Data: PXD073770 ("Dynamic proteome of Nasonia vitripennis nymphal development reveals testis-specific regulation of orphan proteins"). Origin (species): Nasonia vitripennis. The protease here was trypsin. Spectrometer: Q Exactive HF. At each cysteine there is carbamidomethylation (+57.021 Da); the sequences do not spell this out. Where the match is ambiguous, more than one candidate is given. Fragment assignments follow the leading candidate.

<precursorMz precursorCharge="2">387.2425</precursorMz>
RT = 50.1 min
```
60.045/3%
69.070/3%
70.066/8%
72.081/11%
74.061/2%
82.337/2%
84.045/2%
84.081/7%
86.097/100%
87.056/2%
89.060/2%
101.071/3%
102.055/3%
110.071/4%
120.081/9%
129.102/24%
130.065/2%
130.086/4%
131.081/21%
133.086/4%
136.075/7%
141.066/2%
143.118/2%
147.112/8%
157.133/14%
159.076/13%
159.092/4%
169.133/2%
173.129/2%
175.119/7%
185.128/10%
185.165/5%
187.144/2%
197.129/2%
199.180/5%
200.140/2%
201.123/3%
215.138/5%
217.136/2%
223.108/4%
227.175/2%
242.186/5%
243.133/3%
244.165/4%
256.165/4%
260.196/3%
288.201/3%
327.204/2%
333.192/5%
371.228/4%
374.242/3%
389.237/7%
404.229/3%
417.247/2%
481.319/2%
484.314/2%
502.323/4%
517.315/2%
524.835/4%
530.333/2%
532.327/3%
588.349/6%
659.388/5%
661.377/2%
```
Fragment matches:
m/z 147.112: y(1) +K
m/z 333.192: y(2) +W
m/z 404.229: y(3) +A
m/z 517.315: y(4) +L
m/z 588.349: y(5) +A
m/z 659.388: y(6) +A
m/z 185.128: b(2) +IA
m/z 256.165: b(3) +A
m/z 129.102: y(1)-H2O
m/z 130.086: y(1)-NH3
m/z 157.133: a(2)
m/z 327.204: int AALA
m/z 84.081: Imm-K-NH3
m/z 86.097: Imm-L/I
m/z 159.092: Imm-W
Ranked matches: {"IAALAWK via the M+1 peak": "strong", "SALLKEL": "very weak"}
Modified residues: none
Calculated mass: 771.4643 Da
Share of listed intensity explained: 50%
Cleavages seen: 6 of 6